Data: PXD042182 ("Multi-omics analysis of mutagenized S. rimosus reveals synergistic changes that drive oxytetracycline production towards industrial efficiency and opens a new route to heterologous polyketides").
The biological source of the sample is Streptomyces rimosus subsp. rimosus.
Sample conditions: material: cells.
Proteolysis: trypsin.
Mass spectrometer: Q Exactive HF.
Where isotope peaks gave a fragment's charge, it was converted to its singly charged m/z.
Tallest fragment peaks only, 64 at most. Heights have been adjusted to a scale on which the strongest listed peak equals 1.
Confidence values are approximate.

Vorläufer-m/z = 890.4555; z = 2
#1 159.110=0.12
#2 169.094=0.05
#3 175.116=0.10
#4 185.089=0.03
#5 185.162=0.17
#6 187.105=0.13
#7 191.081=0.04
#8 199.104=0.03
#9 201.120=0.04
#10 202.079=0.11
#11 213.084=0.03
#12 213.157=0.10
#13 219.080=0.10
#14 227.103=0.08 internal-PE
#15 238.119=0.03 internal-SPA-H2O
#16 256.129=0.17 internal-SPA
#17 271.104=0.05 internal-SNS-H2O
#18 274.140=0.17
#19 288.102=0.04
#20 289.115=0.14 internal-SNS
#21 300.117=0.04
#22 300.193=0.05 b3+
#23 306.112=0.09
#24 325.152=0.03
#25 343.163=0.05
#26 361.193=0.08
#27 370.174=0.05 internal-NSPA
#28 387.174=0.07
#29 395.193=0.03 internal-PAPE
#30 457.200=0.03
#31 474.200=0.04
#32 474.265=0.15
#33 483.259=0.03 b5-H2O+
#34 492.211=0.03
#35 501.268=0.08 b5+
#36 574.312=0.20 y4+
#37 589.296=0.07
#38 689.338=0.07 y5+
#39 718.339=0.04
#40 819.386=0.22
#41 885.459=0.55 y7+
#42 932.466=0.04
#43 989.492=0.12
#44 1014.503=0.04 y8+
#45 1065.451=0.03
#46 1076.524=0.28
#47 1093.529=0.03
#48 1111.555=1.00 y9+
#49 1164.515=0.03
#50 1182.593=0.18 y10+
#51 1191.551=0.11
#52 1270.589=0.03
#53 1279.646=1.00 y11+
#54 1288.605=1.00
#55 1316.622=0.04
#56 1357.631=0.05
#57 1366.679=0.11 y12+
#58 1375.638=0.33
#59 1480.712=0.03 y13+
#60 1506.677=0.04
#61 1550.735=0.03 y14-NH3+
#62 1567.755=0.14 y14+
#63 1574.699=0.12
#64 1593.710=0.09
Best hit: VISNSPAPEPVDNVWR (prob. 99%)
Modified residues: none; Error: +0.7 ppm; Share of listed intensity explained: 47%; Backbone bonds with an ion: 10 of 15; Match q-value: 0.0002; Neutral mass: 1778.896 Da